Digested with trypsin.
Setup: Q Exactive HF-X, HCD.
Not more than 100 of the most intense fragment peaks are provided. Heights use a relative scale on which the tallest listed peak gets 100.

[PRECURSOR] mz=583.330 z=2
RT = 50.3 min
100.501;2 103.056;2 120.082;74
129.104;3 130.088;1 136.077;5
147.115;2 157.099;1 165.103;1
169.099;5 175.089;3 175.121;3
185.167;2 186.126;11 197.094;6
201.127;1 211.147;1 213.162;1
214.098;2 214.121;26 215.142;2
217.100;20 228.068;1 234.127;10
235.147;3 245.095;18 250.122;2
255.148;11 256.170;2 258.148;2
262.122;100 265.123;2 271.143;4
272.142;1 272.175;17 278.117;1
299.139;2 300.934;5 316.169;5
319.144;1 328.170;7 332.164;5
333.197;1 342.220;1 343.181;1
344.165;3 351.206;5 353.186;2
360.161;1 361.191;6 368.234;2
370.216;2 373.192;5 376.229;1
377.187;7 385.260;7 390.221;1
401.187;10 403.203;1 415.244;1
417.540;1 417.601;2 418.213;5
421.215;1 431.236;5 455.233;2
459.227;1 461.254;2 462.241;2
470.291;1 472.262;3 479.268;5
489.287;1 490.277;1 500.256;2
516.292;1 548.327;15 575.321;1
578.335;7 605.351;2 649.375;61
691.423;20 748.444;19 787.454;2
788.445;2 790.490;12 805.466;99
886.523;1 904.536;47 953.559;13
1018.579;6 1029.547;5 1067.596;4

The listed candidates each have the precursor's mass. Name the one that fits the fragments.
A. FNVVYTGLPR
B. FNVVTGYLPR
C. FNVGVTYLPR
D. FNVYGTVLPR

Option C. Matches (b and y ions) = 8 for A, 10 for B, 12 for C and 8 for D.

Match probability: 99%
Fragment assignments: 120.082: imm. F | 129.104: internal-VG-CO | 136.077: imm. Y | 157.099: internal-VG | 175.121: y1 | 186.126: internal-NV-CO | 201.127: internal-VT | 211.147: internal-LP | 214.121: internal-NV | 234.127: a2 | 245.095: b2-NH3 | 255.148: y2-NH3 | 256.170: internal-VGV | 258.148: internal-GVT | 262.122: b2 | 265.123: internal-TY | 271.143: internal-NVG | 272.175: y2 | 333.197: a3 | 343.181: b3-H2O | 344.165: b3-NH3 | 361.191: b3 | 368.234: y3-NH3 | 370.216: internal-NVGV | 385.260: y3 | 390.221: a4 | 401.187: b4-NH3 | 418.213: b4 | 421.215: internal-GVTY | 500.256: b5-NH3 | 548.327: y4 | 649.375: y5 | 748.444: y6 | 787.454: y7-H2O | 788.445: y7-NH3 | 805.466: y7 | 886.523: y8-H2O | 904.536: y8 | 1018.579: y9